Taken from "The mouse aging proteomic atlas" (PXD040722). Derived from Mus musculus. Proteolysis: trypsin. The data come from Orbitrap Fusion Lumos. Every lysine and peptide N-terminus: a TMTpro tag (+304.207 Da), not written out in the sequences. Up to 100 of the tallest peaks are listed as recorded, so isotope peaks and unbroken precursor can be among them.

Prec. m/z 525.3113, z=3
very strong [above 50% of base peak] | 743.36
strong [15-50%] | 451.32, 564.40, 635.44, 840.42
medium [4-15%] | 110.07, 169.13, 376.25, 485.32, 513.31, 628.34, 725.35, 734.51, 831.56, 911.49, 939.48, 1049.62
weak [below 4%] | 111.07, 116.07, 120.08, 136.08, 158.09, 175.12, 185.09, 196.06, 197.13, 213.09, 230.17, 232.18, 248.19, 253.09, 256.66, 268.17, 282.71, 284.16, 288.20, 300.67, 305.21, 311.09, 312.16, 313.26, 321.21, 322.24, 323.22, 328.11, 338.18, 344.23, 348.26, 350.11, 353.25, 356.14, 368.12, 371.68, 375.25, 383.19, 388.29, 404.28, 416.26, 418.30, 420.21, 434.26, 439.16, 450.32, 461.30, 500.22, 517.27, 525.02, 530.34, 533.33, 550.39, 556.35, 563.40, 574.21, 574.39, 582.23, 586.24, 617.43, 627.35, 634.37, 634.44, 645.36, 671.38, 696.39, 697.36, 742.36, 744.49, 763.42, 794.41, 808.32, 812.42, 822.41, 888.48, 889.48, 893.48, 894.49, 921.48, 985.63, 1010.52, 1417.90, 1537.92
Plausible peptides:
1. AHDDPVALK (prob. 99%)
Molecular formula: C58[13C]14H118N14[15N]4O20
Theoretical neutral mass: 1572.9121 Da
Annotated peaks: 110.07: imm(H), 111.07: imm(H) 13C, 169.13: internal-PV-CO, 185.09: internal-DP-CO, 197.13: internal-PV, 213.09: internal-DP, 253.09: internal-HD, 268.17: internal-PVA, 282.71: y2^2+, 305.21: whole tag, 312.16: internal-DPV, 328.11: internal-DDP, 348.26: a1, 368.12: internal-HDD, 376.25: b1, 383.19: internal-DPVA, 451.32: y1, 485.32: a2, 513.31: b2, 564.40: y2, 617.43: y3-H2O, 628.34: b3, 635.44: y3, 725.35: b4-H2O, 734.51: y4, 743.36: b4, 812.42: a5, 822.41: b5-H2O, 831.56: y5, 840.42: b5, 911.49: a6, 921.48: b6-H2O, 939.48: b6, 1010.52: b7